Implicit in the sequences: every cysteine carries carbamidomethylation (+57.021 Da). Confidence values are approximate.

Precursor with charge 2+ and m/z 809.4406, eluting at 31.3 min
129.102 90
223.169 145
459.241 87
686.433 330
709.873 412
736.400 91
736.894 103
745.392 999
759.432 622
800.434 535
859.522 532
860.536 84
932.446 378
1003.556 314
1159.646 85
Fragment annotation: 686.433 is y6, 1003.556 is y9 +TTD, 1159.646 is y11 +GV, 709.873 is y14^2 +GAM, 745.392 is y15^2 +A, 459.241 is b5, 932.446 is b10, 736.400 is b15^2, 129.102 is y1-H2O, 736.894 is y15-NH3^2, 800.434 is precursor-H2O^2
Candidate peptides:
1. KAGAMGVTTDGRPTKK | 90%
Precursor mass error: -0.1 ppm
Intensity explained: 71%
Cleavages seen: 6 of 15
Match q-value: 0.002
Source protein: Heat shock protein 15 (hslR, Q88R83)
Order not shown by the fragments: G3-M5, G6-V7, T8-D10, G11-K15

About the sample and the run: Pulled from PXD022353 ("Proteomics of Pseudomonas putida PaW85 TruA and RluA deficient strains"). This one is from Pseudomonas putida KT2440. The sample: strain: PaW85 (KT2440 isogenic); material: whole cells; genotype: wild type; medium: M9 glucose + casamino acids; time: mid-log phase. Proteins were proteolysed with trypsin. Recorded on LTQ Orbitrap XL.